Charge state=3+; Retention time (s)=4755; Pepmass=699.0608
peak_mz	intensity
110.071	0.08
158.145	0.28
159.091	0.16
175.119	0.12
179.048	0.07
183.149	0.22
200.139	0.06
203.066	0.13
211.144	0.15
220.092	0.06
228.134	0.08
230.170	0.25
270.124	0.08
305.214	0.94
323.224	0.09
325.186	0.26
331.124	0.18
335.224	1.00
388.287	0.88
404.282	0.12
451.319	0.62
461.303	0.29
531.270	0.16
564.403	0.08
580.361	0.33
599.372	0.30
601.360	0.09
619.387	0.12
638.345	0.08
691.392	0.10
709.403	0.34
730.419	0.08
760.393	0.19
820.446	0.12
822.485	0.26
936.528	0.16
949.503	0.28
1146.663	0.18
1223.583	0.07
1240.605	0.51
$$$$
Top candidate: SDQWK[TMTpro]PLNLEEK[TMTpro] 99%
Modifications: a TMTpro tag on K5 and a TMTpro tag on K12
Formula: C82[13C]14H153N19[15N]4O28
Precursor mass error: -0.0 ppm
Cleavages seen: 8 of 11
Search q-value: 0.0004
Source protein: Eukaryotic translation initiation factor 4 gamma 1 (Eif4g1, Q6NZJ6)
Residues: 602-613
Protein's organism: Mus musculus
Order not fixed by the main ion series: S1-D2, W4-K5, P6-L7
Peak assignments:
m/z 451.319: y1
m/z 580.361: y2
m/z 709.403: y3
m/z 822.485: y4
m/z 936.528: y5
m/z 1146.663: y7
m/z 203.066: b2
m/z 331.124: b3
m/z 949.503: b5
m/z 691.392: y3-H2O
m/z 325.186: internal-PLN
m/z 159.091: imm(W)
m/z 305.214: cleaved tag

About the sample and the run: The sample was prepared from Mus musculus. The sample: material: chondrocytes; extract: total protein (unenriched); fraction: 02. Proteins were subjected to digestion with trypsin. Measured on Orbitrap Fusion Lumos.